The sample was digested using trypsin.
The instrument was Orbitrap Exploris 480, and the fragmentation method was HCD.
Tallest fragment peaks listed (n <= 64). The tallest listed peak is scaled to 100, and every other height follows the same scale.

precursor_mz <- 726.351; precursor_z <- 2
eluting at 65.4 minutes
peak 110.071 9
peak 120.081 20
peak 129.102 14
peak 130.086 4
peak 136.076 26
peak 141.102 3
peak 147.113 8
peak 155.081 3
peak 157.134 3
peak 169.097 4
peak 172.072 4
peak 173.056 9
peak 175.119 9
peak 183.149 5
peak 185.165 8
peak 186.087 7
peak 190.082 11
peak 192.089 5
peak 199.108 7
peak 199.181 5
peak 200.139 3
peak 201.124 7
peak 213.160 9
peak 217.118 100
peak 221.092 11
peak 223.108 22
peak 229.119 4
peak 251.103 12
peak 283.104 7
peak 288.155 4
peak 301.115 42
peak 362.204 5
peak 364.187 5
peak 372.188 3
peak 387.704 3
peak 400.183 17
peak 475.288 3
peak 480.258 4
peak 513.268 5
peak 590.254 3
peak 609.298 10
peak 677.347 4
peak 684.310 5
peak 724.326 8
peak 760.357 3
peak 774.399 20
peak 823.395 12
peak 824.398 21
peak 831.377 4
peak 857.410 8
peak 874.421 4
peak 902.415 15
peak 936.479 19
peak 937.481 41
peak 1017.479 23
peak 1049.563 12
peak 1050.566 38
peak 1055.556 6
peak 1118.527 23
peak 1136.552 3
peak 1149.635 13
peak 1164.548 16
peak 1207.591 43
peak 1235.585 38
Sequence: YGLPWREDFAPT
Chance of being right: 60%
Neutral mass: 1450.687 Da
Peak assignments:
peak 110.071 9 ?
peak 120.081 20 imm F
peak 129.102 14 ?
peak 130.086 4 ?
peak 136.076 26 imm Y
peak 141.102 3 ?
peak 147.113 8 ?
peak 155.081 3 ?
peak 157.134 3 ?
peak 169.097 4 ?
peak 172.072 4 ?
peak 173.056 9 ?
peak 175.119 9 ?
peak 183.149 5 ?
peak 185.165 8 ?
peak 186.087 7 ?
peak 190.082 11 ?
peak 192.089 5 ?
peak 199.108 7 y2-H2O
peak 199.181 5 ?
peak 200.139 3 ?
peak 201.124 7 ?
peak 213.160 9 ?
peak 217.118 100 y2
peak 221.092 11 b2
peak 223.108 22 ?
peak 229.119 4 ?
peak 251.103 12 ?
peak 283.104 7 ?
peak 288.155 4 y3
peak 301.115 42 ?
peak 362.204 5 ?
peak 364.187 5 ?
peak 372.188 3 ?
peak 387.704 3 ?
peak 400.183 17 ?
peak 475.288 3 ?
peak 480.258 4 ?
peak 513.268 5 ?
peak 590.254 3 ?
peak 609.298 10 ?
peak 677.347 4 ?
peak 684.310 5 PWRED internal
peak 724.326 8 ?
peak 760.357 3 ?
peak 774.399 20 ?
peak 823.395 12 ?
peak 824.398 21 ?
peak 831.377 4 PWREDF internal
peak 857.410 8 ?
peak 874.421 4 ?
peak 902.415 15 ?
peak 936.479 19 ?
peak 937.481 41 ?
peak 1017.479 23 b8
peak 1049.563 12 ?
peak 1050.566 38 ?
peak 1055.556 6 ?
peak 1118.527 23 y9
peak 1136.552 3 a9
peak 1149.635 13 ?
peak 1164.548 16 b9
peak 1207.591 43 a10
peak 1235.585 38 b10